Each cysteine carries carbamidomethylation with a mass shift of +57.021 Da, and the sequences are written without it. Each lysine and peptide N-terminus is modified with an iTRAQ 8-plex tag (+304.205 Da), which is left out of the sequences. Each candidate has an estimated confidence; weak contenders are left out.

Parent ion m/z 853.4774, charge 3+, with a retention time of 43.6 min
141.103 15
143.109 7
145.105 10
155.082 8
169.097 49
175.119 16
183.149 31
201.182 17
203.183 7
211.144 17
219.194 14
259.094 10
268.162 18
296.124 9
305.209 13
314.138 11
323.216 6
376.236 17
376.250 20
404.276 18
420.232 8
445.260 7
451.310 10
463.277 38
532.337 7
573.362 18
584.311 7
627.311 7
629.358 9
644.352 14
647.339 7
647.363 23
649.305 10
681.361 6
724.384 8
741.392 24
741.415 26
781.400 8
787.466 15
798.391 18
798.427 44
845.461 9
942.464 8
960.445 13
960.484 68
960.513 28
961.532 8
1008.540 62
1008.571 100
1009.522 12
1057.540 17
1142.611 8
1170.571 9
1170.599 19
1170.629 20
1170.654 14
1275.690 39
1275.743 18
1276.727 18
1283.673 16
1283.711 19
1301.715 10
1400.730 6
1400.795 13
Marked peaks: y1 175.12, y6 644.35, y7 741.42, y8 798.43, y10 1008.57, y13 1275.74, b1 376.25, b2 463.28, b4 647.36, b6 845.46, b7 960.48, b8 1057.54, b9 1170.63, b10 1283.71, y7-NH3 724.38, y8-NH3 781.40, b4-H2O 629.36, a3 532.34
Top hit: ASPSPTDPIIPAVPIGPPPAGFR
Chance of being right: 0.99
Mods: only the fixed ones
Molecular formula: C112[13C]7H188N29[15N]O32
Backbone bonds with an ion: 13 of 22
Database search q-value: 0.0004
Protein match: pyruvate carboxylase (PC, A0ABI8ASF2)
Position in protein: 585-607

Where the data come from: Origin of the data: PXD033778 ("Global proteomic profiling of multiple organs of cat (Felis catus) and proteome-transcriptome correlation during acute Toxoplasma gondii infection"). Origin (species): Felis catus. The protein sample was treated with trypsin for digestion. The peptides were measured on TripleTOF 5600.